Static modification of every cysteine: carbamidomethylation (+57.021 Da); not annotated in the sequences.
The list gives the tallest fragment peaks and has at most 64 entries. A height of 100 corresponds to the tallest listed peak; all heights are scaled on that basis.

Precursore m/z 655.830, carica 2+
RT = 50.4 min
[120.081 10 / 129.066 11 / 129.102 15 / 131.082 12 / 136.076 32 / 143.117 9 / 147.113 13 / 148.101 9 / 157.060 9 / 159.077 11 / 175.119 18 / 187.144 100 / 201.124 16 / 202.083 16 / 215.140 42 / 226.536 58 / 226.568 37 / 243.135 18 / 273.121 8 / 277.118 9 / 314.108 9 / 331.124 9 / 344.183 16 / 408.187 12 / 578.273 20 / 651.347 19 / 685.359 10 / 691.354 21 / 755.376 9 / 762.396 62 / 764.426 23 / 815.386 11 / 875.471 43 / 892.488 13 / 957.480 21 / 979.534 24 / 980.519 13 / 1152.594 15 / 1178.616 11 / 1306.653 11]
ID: SAGGYIALATACR (0.99)
Modifications: only the fixed ones
Elemental formula: C55H91N17O18S
Measured neutral mass: 1309.645 Da
Assigned peaks:
175.119: y1
578.273: y5
691.354: y6
762.396: y7
875.471: y8
1152.594: y11
159.077: b2
273.121: b4
131.082: a2
136.076: Y immonium

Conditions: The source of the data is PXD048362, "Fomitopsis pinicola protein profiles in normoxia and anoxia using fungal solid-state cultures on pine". Sample source (organism): Fomitopsis pinicola. Proteolysis: trypsin. Instrument for these spectra: Orbitrap Exploris 480.